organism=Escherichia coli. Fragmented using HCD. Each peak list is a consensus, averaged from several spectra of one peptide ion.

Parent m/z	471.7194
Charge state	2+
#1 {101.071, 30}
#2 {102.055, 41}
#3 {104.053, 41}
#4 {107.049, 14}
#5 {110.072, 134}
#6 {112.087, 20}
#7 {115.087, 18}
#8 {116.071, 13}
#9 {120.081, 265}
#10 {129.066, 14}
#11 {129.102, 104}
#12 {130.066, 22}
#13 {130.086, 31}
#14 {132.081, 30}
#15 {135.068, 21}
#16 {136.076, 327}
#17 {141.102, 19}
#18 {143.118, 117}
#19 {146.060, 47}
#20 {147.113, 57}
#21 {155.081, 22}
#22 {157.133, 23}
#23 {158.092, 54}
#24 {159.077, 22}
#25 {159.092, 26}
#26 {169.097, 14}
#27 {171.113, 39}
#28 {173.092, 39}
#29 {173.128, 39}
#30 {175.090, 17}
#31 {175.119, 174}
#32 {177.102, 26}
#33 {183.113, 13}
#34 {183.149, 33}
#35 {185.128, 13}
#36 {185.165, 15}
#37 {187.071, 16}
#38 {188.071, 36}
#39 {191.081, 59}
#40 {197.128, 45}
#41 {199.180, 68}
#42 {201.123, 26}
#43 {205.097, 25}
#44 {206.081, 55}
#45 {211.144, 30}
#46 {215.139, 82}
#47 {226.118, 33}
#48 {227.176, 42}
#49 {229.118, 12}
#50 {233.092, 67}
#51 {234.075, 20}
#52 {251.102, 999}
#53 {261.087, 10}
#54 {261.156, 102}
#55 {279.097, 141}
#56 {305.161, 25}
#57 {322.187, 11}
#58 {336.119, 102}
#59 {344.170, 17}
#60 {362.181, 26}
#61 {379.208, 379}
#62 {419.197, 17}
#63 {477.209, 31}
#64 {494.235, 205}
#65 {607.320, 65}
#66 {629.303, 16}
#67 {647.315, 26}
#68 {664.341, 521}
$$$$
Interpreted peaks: 175.119: y1 +R, 322.187: y2 +F, 379.208: y3 +G, 494.235: y4 +D, 607.320: y5 +I, 664.341: y6 +G, 279.097: b2 +DY, 336.119: b3 +G, 158.092: y1-NH3, 305.161: y2-NH3, 362.181: y3-NH3, 477.209: y4-NH3, 647.315: y6-NH3, 261.087: b2-H2O, 251.102: a2, 143.118: internal GI-CO, 171.113: internal GI, 177.102: internal GF-CO, 201.123: internal ID-CO, 205.097: internal GF, 229.118: internal ID, 112.087: Imm-R-NH3, 120.081: Imm-F, 136.076: Imm-Y
Best candidate: DYGIDGFR
Probability correct: 99%
Not ruled out: none
Molecular formula: C42H59N11O14
Calculated monoisotopic mass: 941.4243 Da
Backbone bonds with an ion: 6 of 7
Organism: Escherichia coli
Order not fixed by the main ion series: D1-Y2